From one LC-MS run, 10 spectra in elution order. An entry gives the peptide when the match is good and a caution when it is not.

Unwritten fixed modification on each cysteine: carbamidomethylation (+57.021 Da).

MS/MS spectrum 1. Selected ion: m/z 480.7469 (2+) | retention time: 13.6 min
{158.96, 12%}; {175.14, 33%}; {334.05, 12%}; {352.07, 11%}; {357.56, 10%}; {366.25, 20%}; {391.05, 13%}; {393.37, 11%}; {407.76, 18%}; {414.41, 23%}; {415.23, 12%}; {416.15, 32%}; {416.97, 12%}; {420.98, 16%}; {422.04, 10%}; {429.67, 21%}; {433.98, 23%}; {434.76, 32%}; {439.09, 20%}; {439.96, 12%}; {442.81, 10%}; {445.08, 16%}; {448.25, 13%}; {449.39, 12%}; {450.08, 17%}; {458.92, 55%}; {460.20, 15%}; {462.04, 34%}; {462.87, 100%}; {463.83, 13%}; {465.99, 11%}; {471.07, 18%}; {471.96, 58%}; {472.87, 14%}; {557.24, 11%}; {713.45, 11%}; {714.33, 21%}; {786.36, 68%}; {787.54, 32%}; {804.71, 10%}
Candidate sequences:
1) TGAPSRTDR | 0.65
Neutral mass: 959.479 Da
Assignments: 158.96 -> b2; 175.14 -> y1; 366.25 -> y6 2+; 391.05 -> y3; 471.96 -> precursor-H2O 2+; 713.45 -> y6-H2O; 714.33 -> y6-NH3; 786.36 -> b8; 787.54 -> b8 isotope

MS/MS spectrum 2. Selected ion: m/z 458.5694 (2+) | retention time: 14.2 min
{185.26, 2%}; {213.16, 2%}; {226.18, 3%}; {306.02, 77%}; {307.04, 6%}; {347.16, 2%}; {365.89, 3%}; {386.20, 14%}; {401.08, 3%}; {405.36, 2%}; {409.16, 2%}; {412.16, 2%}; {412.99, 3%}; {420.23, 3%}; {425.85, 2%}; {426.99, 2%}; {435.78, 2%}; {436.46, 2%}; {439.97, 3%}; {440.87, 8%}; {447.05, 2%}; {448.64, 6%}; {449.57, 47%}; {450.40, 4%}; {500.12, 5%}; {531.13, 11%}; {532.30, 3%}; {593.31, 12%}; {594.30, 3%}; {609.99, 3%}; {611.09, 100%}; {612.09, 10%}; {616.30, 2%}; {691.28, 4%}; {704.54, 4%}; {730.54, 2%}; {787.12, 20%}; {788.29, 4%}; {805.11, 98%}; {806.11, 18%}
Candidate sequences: not identified
Neutral mass: 915.124 Da

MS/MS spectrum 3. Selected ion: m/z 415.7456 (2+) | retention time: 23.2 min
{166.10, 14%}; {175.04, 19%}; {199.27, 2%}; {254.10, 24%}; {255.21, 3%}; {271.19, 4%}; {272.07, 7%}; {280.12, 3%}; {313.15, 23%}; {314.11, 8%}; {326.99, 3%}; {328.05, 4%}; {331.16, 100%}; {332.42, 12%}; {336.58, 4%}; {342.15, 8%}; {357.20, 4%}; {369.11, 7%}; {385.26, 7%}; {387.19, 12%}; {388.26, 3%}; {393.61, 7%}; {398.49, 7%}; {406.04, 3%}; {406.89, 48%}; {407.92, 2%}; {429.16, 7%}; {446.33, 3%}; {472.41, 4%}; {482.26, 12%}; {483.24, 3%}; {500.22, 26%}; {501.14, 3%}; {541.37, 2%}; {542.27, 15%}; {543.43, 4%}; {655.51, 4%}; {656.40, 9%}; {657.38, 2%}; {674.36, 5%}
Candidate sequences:
1) GTIIDRR | 0.98
Chemical formula: C34H63N13O11; Calculated monoisotopic mass: 829.4770 Da; Cleavages seen: 5 of 6; Protein's organism: Thermaerobacillus caldiproteolyticus; Neutral mass: 829.477 Da
Assignments: 175.04 -> y1; 254.10 -> b3-H2O; 272.07 -> b3; 280.12 -> y4 2+; 313.15 -> y2-H2O; 331.16 -> y2; 357.20 -> a4; 385.26 -> b4; 387.19 -> y6 2+; 406.89 -> precursor-H2O 2+; 429.16 -> y3-NH3; 446.33 -> y3; 482.26 -> b5-H2O; 483.24 -> b5-H2O isotope; 500.22 -> b5; 501.14 -> b5 isotope; 542.27 -> y4-NH3; 543.43 -> y4-NH3 isotope; 656.40 -> b6; 657.38 -> b6 isotope

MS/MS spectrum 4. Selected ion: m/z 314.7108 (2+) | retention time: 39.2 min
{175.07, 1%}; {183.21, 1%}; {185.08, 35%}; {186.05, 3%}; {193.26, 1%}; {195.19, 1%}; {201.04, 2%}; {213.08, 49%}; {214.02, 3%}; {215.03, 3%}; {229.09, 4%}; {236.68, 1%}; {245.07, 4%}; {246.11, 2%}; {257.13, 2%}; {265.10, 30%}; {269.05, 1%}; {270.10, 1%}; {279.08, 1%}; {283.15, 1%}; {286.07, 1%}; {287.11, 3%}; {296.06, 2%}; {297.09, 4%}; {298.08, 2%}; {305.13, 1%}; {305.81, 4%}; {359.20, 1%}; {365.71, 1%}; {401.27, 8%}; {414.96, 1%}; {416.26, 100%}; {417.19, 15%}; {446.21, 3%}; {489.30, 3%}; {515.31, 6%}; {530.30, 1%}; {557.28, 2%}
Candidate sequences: no reliable match
Neutral mass: 627.407 Da

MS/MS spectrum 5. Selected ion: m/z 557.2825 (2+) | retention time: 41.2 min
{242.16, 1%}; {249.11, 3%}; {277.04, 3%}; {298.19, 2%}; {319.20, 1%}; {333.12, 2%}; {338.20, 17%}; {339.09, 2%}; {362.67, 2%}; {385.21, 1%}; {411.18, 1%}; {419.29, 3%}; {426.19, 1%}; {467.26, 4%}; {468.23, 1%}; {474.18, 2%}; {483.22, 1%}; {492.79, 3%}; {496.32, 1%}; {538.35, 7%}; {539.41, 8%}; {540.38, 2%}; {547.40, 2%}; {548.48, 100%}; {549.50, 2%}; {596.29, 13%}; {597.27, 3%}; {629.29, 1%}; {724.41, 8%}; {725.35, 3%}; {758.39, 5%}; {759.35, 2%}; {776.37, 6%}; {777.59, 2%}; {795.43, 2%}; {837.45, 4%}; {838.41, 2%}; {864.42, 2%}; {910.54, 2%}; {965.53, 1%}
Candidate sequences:
1) EFLKEEYR | 0.90
Chemical formula: C51H76N12O16; Calculated monoisotopic mass: 1112.5502 Da; Cleavages seen: 6 of 7; Protein's organism: Thermaerobacillus caldiproteolyticus; Neutral mass: 1112.550 Da
Assignments: 249.11 -> a2; 277.04 -> b2; 338.20 -> y2; 419.29 -> y6 2+; 467.26 -> y3; 468.23 -> y3 isotope; 492.79 -> y7 2+; 548.48 -> precursor-H2O 2+; 596.29 -> y4; 597.27 -> y4 isotope; 724.41 -> y5; 725.35 -> y5 isotope; 758.39 -> b6-H2O; 776.37 -> b6; 837.45 -> y6; 838.41 -> y6 isotope

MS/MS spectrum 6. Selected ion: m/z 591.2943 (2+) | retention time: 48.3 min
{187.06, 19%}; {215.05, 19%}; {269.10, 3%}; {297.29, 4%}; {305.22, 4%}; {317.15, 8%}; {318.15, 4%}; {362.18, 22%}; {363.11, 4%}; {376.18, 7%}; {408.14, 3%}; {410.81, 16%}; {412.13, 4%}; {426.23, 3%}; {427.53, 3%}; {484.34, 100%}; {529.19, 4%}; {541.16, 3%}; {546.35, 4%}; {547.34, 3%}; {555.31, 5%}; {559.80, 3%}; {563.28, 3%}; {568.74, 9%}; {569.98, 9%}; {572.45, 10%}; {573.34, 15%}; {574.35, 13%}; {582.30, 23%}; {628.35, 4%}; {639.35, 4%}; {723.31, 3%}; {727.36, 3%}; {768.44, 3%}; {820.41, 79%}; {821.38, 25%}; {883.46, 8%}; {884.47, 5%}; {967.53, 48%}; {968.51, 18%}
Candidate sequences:
1) TIFPESSGTSR | 0.90
Chemical formula: C50H80N14O19; Calculated monoisotopic mass: 1180.5724 Da; Cleavages seen: 3 of 10; Protein's organism: Thermaerobacillus caldiproteolyticus; Neutral mass: 1180.574 Da
Assignments: 187.06 -> a2; 215.05 -> b2; 362.18 -> b3; 410.81 -> y8 2+; 484.34 -> y9 2+; 582.30 -> precursor-H2O 2+; 723.31 -> y7; 820.41 -> y8; 821.38 -> y8 isotope; 967.53 -> y9; 968.51 -> y9 isotope

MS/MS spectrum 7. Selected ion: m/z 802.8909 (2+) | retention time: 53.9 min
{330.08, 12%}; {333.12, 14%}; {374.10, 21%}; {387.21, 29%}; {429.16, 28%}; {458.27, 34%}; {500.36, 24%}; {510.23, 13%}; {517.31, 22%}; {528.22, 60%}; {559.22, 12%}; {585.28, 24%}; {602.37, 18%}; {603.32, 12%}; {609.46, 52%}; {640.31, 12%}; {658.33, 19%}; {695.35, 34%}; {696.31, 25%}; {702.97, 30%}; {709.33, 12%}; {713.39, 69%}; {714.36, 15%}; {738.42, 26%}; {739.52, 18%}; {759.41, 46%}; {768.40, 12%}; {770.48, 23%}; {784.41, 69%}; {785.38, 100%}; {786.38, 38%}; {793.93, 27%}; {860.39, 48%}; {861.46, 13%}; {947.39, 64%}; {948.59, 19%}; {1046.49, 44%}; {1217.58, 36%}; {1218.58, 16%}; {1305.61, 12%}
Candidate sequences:
1) TVVCVVSGGNNDIDR | 0.90
Chemical formula: C64H109N21O25S; Calculated monoisotopic mass: 1603.7624 Da; Cleavages seen: 5 of 14; Protein's organism: Thermaerobacillus caldiproteolyticus; Neutral mass: 1603.767 Da
Assignments: 500.36 -> y4-H2O; 559.22 -> b5; 640.31 -> b6-H2O; 658.33 -> b6; 702.97 -> y13 2+; 784.41 -> b8-H2O; 793.93 -> precursor-H2O 2+; 860.39 -> y8; 861.46 -> y8 isotope; 947.39 -> y9; 948.59 -> y9 isotope; 1046.49 -> y10; 1305.61 -> y12

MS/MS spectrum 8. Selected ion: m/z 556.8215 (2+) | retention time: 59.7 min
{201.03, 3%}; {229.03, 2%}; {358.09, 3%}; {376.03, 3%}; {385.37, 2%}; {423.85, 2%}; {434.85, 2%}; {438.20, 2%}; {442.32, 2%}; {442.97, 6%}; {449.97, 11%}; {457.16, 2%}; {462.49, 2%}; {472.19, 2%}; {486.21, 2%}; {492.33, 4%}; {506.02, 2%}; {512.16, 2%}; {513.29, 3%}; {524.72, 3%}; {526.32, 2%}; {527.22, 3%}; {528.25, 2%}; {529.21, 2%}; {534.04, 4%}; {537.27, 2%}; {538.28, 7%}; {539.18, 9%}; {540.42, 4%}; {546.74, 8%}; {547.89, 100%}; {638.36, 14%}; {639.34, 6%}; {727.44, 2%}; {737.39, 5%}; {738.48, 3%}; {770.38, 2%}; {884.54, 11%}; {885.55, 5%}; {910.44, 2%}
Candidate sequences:
1) EVFVSLYKK | 0.85
Chemical formula: C54H85N11O14; Calculated monoisotopic mass: 1111.6277 Da; Cleavages seen: 5 of 8; Protein's organism: Thermaerobacillus caldiproteolyticus; Neutral mass: 1111.628 Da
Assignments: 201.03 -> a2; 229.03 -> b2; 358.09 -> b3-H2O; 376.03 -> b3; 438.20 -> y3; 457.16 -> b4-H2O; 492.33 -> y8 2+; 547.89 -> precursor-H2O 2+; 638.36 -> y5; 639.34 -> y5 isotope; 737.39 -> y6; 738.48 -> y6 isotope; 884.54 -> y7; 885.55 -> y7 isotope

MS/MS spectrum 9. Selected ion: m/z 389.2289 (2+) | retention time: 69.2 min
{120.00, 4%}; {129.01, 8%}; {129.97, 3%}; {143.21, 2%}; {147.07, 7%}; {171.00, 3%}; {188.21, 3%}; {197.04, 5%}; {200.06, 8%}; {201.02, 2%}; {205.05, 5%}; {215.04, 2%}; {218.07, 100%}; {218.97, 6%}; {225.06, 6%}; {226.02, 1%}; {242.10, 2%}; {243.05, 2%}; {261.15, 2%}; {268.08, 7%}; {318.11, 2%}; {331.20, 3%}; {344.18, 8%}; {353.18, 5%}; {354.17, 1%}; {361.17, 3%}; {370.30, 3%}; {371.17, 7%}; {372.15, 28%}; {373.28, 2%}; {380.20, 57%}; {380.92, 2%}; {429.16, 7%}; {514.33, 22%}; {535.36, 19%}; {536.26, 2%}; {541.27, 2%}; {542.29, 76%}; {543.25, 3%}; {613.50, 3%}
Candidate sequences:
1) ELFGIAK | 0.70
Neutral mass: 776.443 Da
Assignments: 120.00 -> imm F; 129.01 -> y1-H2O; 147.07 -> y1; 200.06 -> y2-H2O; 218.07 -> y2; 225.06 -> b2-H2O; 331.20 -> y3; 371.17 -> y4-NH3; 372.15 -> b3-H2O; 373.28 -> b3-H2O isotope; 380.20 -> precursor-H2O 2+; 429.16 -> b4-H2O; 535.36 -> y5; 536.26 -> y5 isotope; 542.29 -> b5-H2O; 543.25 -> b5-H2O isotope

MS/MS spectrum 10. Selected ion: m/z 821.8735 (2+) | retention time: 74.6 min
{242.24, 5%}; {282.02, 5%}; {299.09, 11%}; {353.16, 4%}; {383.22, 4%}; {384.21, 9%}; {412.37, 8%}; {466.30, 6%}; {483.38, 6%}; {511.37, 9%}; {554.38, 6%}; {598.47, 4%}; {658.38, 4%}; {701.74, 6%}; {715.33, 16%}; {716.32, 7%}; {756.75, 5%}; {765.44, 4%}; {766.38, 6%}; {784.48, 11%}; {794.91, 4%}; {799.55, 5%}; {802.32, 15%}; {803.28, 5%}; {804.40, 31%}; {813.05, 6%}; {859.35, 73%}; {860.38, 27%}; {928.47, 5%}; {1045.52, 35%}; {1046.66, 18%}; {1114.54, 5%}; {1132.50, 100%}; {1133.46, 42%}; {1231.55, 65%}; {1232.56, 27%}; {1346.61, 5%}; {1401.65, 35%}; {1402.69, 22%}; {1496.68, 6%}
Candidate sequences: no peptide assigned
Neutral mass: 1641.732 Da

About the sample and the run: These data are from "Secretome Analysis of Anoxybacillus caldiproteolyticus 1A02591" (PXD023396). This one is from Thermaerobacillus caldiproteolyticus. Protease: trypsin. Instrument = LTQ Orbitrap Elite; fragmentation = CID. Fragments were measured at unit resolution, so match them within 0.5 m/z.